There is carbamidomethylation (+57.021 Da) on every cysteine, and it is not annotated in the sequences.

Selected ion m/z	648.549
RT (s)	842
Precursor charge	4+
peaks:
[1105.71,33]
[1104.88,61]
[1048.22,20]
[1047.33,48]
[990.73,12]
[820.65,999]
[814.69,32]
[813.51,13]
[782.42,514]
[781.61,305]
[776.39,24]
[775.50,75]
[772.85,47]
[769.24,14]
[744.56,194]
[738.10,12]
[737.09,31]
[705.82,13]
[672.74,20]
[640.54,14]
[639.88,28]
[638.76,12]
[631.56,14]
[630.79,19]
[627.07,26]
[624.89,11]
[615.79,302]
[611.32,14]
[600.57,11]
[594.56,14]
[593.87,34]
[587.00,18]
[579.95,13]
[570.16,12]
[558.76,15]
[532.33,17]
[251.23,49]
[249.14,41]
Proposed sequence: LHPESKDDKHGGYENAVHSGALDD [probable, 90%]
Modified residues: none; Formula: C109H163N33O41; Theoretical neutral mass: 2590.1684 Da; Share of listed intensity explained: 3%; Cleavages seen: 2 of 23; From protein: T-complex protein 1 subunit alpha (Tcp1, P28480); Taxon: Rattus norvegicus; Neutral mass: 2590.167 Da
Peak assignments: 251.23 = b2+, 249.14 = y2+

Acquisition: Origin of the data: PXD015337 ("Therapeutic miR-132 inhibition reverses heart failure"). Source species: Rattus norvegicus. Neonatal rat cardiomyocytes were transfected with pre-miR-132 or a negative control miRNA to study how miR-132 overexpression changes the membrane proteome. The proteomic data support a larger study of antimiR-132 as a heart failure therapy. Sample conditions: material: neonatal rat cardiomyocytes, membrane protein fraction. Digest: trypsin. The spectra were recorded on Orbitrap Fusion Lumos. Expect fragment mass errors of up to 0.5 m/z.